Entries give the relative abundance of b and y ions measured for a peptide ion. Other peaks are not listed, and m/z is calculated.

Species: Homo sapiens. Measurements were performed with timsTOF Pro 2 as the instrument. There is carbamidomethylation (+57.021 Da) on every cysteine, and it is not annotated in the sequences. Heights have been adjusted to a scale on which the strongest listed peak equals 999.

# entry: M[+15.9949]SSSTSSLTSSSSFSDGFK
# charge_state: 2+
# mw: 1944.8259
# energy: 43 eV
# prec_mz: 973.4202
m/z	Relative	Annotation
294.181	870	y2
322.107	653	b3
351.203	138	y3
409.139	795	b4
466.230	373	y4
510.186	364	b5
553.262	790	y5
597.218	999	b6
684.250	648	b7
787.362	302	y7
797.335	786	b8
874.394	338	y8
898.382	400	b9
961.426	599	y9
985.414	262	b10
1149.506	53	y11
1159.478	391	b12
1537.702	395	y15

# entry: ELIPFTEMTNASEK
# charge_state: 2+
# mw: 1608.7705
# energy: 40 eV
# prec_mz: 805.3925
m/z	Relative	Annotation
243.134	999	b2
356.218	406	b3
434.225	461	y4
453.271	450	b4
548.267	369	y5
649.315	590	y6
780.356	586	y7
909.398	358	y8
1010.446	479	y9
1157.514	428	y10
1254.567	568	y11

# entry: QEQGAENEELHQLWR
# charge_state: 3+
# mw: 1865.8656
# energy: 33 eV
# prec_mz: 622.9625
m/z	Relative	Annotation
361.198	856	y2
386.167	818	b3
474.282	456	y3
514.226	401	b5
602.341	373	y4
677.331	829	y10 2+
739.400	401	y5
741.360	999	y12 2+
805.390	593	y13 2+
981.526	379	y7

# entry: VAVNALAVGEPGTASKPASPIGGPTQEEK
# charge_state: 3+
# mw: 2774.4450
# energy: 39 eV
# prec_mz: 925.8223
m/z	Relative	Annotation
384.224	478	b4
455.261	999	b5
528.272	709	y10 2+
568.345	430	b6
639.382	714	b7
738.451	454	b8
788.378	261	y7
795.472	323	b9
845.400	415	y8
924.515	618	b10
926.476	989	y19 2+
958.484	188	y9
990.997	497	y20 2+
1019.508	690	y21 2+
1055.537	478	y10
1069.042	734	y22 2+
1104.561	657	y23 2+
1142.569	666	y11
1161.103	391	y24 2+
1253.643	270	y26 2+
1310.659	299	y13
1438.754	328	y14

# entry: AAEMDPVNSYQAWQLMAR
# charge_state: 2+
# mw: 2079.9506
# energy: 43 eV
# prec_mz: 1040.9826
m/z	Relative	Annotation
272.124	922	b3
377.197	794	y3
490.281	999	y4
518.192	717	b5
618.339	365	y5
714.313	263	b7
804.419	864	y6
875.456	416	y7
1166.578	807	y9
1253.609	551	y10
1277.547	397	b12
1367.652	455	y11

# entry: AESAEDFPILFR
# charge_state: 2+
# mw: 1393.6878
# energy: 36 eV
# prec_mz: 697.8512
m/z	Relative	Annotation
288.119	294	b3
322.187	188	y2
359.156	263	b4
435.271	416	y3
488.199	148	b5
548.355	212	y4
603.226	166	b6
645.408	999	y5
750.294	292	b7
792.477	639	y6
847.347	115	b8
907.504	357	y7
960.431	62	b9
1036.546	404	y8
1073.515	42	b10
1107.583	180	y9
1194.615	137	y10

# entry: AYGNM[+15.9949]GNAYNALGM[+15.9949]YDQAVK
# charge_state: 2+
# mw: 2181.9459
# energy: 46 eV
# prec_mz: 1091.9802
m/z	Relative	Annotation
553.208	967	b5
560.304	993	y5
723.367	999	y6
724.272	771	b7
795.309	929	b8
870.403	588	y7
927.424	544	y8
1040.508	683	y9
1225.588	696	y11